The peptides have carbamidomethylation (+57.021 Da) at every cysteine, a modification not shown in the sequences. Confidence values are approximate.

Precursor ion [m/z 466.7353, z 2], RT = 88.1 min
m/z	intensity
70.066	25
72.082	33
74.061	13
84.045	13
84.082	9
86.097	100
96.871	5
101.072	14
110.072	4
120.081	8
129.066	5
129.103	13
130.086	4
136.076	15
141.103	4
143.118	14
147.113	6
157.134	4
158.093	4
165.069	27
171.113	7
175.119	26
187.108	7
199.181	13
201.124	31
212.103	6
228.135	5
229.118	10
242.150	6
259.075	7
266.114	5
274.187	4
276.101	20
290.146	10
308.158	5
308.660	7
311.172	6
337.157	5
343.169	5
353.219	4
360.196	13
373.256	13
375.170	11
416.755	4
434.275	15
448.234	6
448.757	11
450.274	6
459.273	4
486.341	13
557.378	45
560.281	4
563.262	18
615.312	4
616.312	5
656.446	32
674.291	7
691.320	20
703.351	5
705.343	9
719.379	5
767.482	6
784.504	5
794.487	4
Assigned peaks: y1 +R (175.119), y3 +CL (448.234), y4 +D (563.262), y5 +Q (691.320), b2 +AG (129.066), b3 +L (242.150), y1-NH3 (158.093), y5-NH3 (674.291), y5-H2O 2+ (337.157), a2 (101.072), immonium Q-NH3 (84.045), immonium L/I (86.097)
Top candidate: AGLQDCLR (prob. 0.98)
Precursor mass error: +1.6 ppm | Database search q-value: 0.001 | Neutral mass: 931.456 Da
Apparently also in the isolation window: M(ox)QVAIVVR/2 at m/z 466.27, with y2 (274.187), b2 (276.101), y3 (373.256), b3 (375.170), y4 (486.341), y5 (557.378), y6 (656.446), y7 (784.504)

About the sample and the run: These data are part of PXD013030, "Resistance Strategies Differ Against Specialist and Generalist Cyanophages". Experimental condition: organism: Synechococcus; treatment: cyanophage infection. Proteins were proteolysed with trypsin. Peptides were fragmented with HCD and the spectra were recorded on Q Exactive.